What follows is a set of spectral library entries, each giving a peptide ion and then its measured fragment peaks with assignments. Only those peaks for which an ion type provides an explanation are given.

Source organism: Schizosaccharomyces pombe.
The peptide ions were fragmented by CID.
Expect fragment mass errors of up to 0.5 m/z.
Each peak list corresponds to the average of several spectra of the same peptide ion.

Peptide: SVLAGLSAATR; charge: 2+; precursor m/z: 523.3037
187.20 7 b_2
276.10 14 y_2
300.30 10 b_3
347.30 19 y_3
353.30 7 b_4-H2O
371.20 17 b_4
410.30 12 b_5-H2O
418.20 37 y_4
428.20 7 b_5
430.30 42 y_9^2+
505.30 78 y_5
506.10 7 y_5 isotope
514.20 100 p-H2O^2+
541.30 14 b_6
610.30 11 b_7-H2O
618.50 16 y_6
628.40 21 b_7
675.40 65 y_7
681.40 8 b_8-H2O
699.30 12 b_8
746.50 33 y_8
752.40 8 b_9-H2O
770.50 14 b_9
859.50 30 y_9
Probability correct: 0.99

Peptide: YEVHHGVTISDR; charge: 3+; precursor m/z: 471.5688
175.10 11 y_1
265.20 26 b_4^2+ or a_2
293.10 22 b_2
362.20 10 b_6^2+
377.20 31 y_3
411.70 44 b_7^2+
442.80 27 y_8^2+
453.30 35 b_8-H2O^2+
462.10 50 b_8^2+
490.30 21 y_4
509.90 10 b_9-H2O^2+
511.40 24 y_9^2+
519.00 9 b_9^2+
552.00 21 y_10-H2O^2+
561.00 100 y_10^2+
591.30 63 y_5
592.40 15 y_5 isotope
616.50 17 y_11-H2O^2+
620.20 13 b_11^2+
625.50 25 y_11^2+
723.40 8 b_6
747.40 15 y_7
822.30 9 b_7
884.50 16 y_8
885.50 8 y_8 isotope
Probability correct: 0.99

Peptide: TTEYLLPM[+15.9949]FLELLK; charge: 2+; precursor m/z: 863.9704
495.20 2 b_4
502.40 4 y_4
590.30 7 b_5-H2O
608.30 6 b_5
703.30 20 b_6-H2O
721.30 22 b_6
722.30 4 b_6 isotope
818.40 3 b_7
854.90 6 p-H2O^2+
1006.50 100 y_8
1007.50 27 y_8 isotope
1119.60 34 y_9
1120.60 11 y_9 isotope
1232.70 8 y_10
1233.60 3 y_10 isotope
1395.60 4 y_11
1562.80 2 b_13-H2O
1580.70 11 b_13
Probability correct: 0.99